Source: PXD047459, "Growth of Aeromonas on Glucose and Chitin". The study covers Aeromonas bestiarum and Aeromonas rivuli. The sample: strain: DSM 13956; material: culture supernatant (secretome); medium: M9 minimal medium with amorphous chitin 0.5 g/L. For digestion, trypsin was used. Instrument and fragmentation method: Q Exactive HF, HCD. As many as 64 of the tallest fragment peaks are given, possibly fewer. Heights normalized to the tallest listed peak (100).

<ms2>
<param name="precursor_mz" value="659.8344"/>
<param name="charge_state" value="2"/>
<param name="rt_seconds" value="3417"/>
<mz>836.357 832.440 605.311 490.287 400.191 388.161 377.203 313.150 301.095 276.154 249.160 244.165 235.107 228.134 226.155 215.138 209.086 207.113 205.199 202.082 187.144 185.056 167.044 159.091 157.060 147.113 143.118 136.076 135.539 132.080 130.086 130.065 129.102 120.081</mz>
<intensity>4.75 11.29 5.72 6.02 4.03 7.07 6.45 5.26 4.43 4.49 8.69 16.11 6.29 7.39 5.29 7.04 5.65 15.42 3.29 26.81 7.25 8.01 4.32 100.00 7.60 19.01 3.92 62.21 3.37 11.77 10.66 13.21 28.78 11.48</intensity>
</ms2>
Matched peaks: 147.11 y1 +K | 276.15 y2 +E | 377.20 y3 +T | 490.29 y4 +L | 605.31 y5 +D | 832.44 y7 +NL | 202.08 b2 +SN | 388.16 b3 +W | 129.10 y1-H2O | 130.09 y1-NH3 | 185.06 b2-NH3 | 187.14 internal LT-CO | 215.14 internal LT | 228.13 internal NL | 159.09 imm. W
Leading candidate: SNWVNLDLTEK, 98%
Monoisotopic mass: 1317.6565 Da
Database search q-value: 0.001
Residues the ladder does not order: S1-N2, N5-L6